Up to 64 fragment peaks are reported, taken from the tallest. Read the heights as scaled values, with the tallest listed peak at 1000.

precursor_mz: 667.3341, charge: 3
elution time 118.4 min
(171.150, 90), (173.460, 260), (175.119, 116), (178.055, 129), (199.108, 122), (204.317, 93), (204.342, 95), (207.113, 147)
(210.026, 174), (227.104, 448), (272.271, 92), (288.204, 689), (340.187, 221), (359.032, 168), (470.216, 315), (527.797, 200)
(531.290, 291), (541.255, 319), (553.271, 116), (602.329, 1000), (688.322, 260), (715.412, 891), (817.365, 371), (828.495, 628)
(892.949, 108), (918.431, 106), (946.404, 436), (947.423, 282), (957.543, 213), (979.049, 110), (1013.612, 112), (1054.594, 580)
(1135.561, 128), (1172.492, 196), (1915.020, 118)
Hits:
1. GGHFAAFEEPELLAQDIR	99%
Formula: C90H134N24O28 | Monoisotopic mass: 1998.9799 Da | Source protein: Epoxide hydrolase 1 (EPHX1, P07099) | Neutral mass: 1998.980 Da | Residues whose order the peaks leave open: G1-A5, Q15-D16
Matched peaks:
m/z 175.119: y_1
m/z 288.204: y_2
m/z 531.290: y_4
m/z 602.329: y_5
m/z 715.412: y_6
m/z 828.495: y_7
m/z 957.543: y_8
m/z 1054.594: y_9
m/z 527.797: y_9^2+
m/z 470.216: b_5
m/z 541.255: b_6
m/z 688.322: b_7
m/z 817.365: b_8
m/z 946.404: b_9
m/z 1172.492: b_11
m/z 199.108: EP-28 internal
m/z 227.104: EP internal
m/z 340.187: PEL internal

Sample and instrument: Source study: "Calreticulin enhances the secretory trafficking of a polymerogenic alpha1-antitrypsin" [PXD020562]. The sample originates from Homo sapiens. The sample: strain: Huh7.5; material: hepatoma cells; treatment: transfected with eYFP-ATZ; extract: GFP-Trap pull-down of eYFP-ATZ. Enzymatic digestion was performed using trypsin. Fragmentation mode: HCD.